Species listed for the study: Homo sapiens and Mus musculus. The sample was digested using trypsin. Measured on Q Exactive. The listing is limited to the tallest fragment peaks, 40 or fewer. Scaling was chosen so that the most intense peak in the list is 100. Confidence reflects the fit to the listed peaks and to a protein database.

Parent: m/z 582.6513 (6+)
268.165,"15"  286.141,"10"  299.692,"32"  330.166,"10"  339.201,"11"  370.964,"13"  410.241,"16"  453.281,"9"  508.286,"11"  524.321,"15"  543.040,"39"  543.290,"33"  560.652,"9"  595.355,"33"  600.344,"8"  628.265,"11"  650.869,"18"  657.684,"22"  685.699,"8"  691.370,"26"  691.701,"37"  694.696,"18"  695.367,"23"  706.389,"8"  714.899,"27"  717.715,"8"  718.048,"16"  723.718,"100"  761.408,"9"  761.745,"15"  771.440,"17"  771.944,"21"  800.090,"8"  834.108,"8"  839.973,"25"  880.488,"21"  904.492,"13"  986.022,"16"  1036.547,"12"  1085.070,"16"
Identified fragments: 299.692 y5^2, 508.286 y9^2, 600.344 y11^2 +AL, 650.869 y12^2 +T, 714.899 y13^2 +Q, 771.440 y14^2 +I, 839.973 y15^2 +H, 904.492 y16^2 +E, 986.022 y17^2 +Y, 657.684 y17^3, 1036.547 y18^2 +T, 691.370 y18^3, 1085.070 y19^2 +P, 723.718 y19^3, 761.408 y20^3 +L, 453.281 b5, 524.321 b6 +A, 595.355 b7 +A, 880.488 b10 +LGD, 706.389 y13-NH3^2, 268.165 int(PAV), 286.141 int(LGD), 330.166 int(DLT), 339.201 int(PAVA), 410.241 int(PAVAA), 691.701 y18^3 isotope, 761.745 y20^3 isotope, 771.944 y14^2 isotope
Best hit: GKPAVAALGDLTDLPTYEHIQTALSSKDGRLPR
Confidence: 0.99
PTMs: none | Chemical formula: C153H252N44O49 | Precursor mass error: +1.8 ppm | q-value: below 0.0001 | From protein: Mitochondrial-processing peptidase subunit alpha (PMPCA, Q10713) | Protein positions: 487-519 | Precursor neutral mass: 3489.864 Da | Residues the ladder does not order: G1-V5, L8-D10, L11-D13, A23-L24, S25-D28, G29-R33